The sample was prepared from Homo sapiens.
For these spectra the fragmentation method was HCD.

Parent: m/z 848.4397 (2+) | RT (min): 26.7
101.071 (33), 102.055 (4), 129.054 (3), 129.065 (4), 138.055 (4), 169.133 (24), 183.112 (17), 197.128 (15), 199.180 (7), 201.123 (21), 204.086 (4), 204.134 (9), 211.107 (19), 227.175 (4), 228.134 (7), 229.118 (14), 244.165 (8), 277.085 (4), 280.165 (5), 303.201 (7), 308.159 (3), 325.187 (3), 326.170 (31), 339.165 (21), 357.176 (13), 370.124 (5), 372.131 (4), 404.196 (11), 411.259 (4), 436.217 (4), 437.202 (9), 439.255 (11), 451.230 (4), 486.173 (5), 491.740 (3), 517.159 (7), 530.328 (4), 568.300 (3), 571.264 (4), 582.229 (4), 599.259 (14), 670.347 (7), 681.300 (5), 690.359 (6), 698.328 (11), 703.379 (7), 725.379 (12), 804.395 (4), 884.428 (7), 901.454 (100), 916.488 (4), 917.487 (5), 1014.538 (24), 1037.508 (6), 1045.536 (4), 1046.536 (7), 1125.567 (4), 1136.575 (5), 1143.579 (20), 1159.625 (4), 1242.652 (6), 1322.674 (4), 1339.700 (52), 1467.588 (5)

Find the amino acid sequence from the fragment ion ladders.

Precursor record: m/z 848.4397 | charge 2+ | neutral mass 1694.865 Da.

Starting from water plus a proton (19.018), the y series reads from the C-terminus:
y2 204.134: +185.116 = tentatively G + K, order unknown
y3 303.201: +99.067 = V
y5 530.328: +227.127 = tentatively A + R, or L/I + N, or Q + V, order unknown
y6 690.359: +160.031 = C(+57.02)
y7 804.395: +114.036 = N
y8 901.454: +97.059 = P
y9 1014.538: +113.084 = L/I
y10 1143.579: +129.041 = E
y11 1242.652: +99.073 = V
y12 1339.700: +97.048 = P
MH+ exceeds the last y ion by 356.17, corresponding to residues left unassigned

b ions: N-terminus first, starting mass one proton (1.007):
b2 229.118: +228.111 = tentatively D + L/I, or E + V, or M + P, order unknown
b3 357.176: +128.058 = Q

Sequence with mass gaps: <228.111>QPVELPNC(cam)<227.127>V<185.116>. I and L are not distinguished.

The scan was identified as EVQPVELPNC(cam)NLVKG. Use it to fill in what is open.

228.111 = EV (calculated 228.111)
227.127 = NL (calculated 227.127)
185.116 = KG (calculated 185.116)
The whole peptide comes to 1694.866 Da, against 1694.865 measured.

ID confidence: 0.99
Identified fragments: imm Q (101.071), a1 (102.055), internal PV-CO (169.133), internal PV (197.128), a2 (201.123), y2 (204.134), b2-H2O (211.107), internal VQ (228.134), b2 (229.118), y3 (303.201), internal PVE-H2O (308.159), internal VQP (325.187), internal PVE (326.170), b3-H2O (339.165), b3 (357.176), internal PNC(cam) (372.131), b4-H2O (436.217), b4-NH3 (437.202), internal PVEL (439.255), y8^2 (451.230), internal PNC(cam)N (486.173), y5 (530.328), internal PNC(cam)NL (599.259), y6 (690.359), internal PNC(cam)NLV (698.328), y13-H2O^2 (725.379), y7 (804.395), y8-NH3 (884.428), y8 (901.454), y9 (1014.538), y10-H2O (1125.567), y10 (1143.579), y11 (1242.652), y12-NH3 (1322.674), y12 (1339.700)
Probable co-eluting peptide: EEEM(ox)LENVSLVC(cam)PK/2 at m/z 846.89, with y2 (244.165), y3 (404.196), y6 (703.379), y8 (916.488), y9 (1045.536)